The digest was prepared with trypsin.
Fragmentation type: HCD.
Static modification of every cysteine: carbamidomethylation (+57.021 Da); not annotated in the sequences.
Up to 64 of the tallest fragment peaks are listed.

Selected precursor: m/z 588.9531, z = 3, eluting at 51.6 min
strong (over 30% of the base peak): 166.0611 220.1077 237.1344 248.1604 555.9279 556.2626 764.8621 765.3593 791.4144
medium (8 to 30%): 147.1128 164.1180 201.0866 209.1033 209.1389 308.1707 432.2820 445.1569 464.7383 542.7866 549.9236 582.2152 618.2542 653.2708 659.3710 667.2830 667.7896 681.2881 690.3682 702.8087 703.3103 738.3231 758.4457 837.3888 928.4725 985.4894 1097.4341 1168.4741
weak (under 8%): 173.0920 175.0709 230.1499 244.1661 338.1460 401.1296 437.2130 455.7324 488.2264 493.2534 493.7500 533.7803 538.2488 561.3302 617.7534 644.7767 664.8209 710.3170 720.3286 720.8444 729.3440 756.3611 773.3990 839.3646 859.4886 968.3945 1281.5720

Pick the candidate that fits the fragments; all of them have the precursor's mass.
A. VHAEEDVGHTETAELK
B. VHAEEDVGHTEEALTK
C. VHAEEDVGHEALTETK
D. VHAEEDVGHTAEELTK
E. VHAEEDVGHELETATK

B. Count the b and y ions that match: 18 for A, 22 for B, 16 for C, 19 for D and 16 for E.

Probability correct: 99%
Assignments: y(1) +K = 147.1128; y(2) +T = 248.1604; y(4) +AL = 432.2820; y(5) +E = 561.3302; y(6) +E = 690.3682; y(7) +T = 791.4144; y(8) +H = 928.4725; y(8)^2 = 464.7383; y(9) +G = 985.4894; y(9)^2 = 493.2534; y(10)^2 +V = 542.7866; y(12)^2 +ED = 664.8209; y(13)^2 +E = 729.3440; y(14)^2 +A = 764.8621; y(15)^3 +H = 555.9279; b(2) +VH = 237.1344; b(3) +A = 308.1707; b(4) +E = 437.2130; b(6) +ED = 681.2881; b(8) +VG = 837.3888; b(10)^2 +HT = 538.2488; b(12)^2 +EE = 667.2830; b(13)^2 +A = 702.8087; y(2)-18 = 230.1499; y(7)-18 = 773.3990; y(8)-18^2 = 455.7324; y(10)-18^2 = 533.7803; y(13)-18^2 = 720.3286; y(14)-17^2 = 756.3611; a(2) = 209.1389; internal-AE-28 = 173.0920; internal-AE = 201.0866; internal-HA = 209.1033; internal-HAE = 338.1460; internal-AEED = 445.1569; y(15)^3 iso1 = 556.2626; b(12)^2 iso1 = 667.7896; b(13)^2 iso1 = 703.3103; y(14)^2 iso1 = 765.3593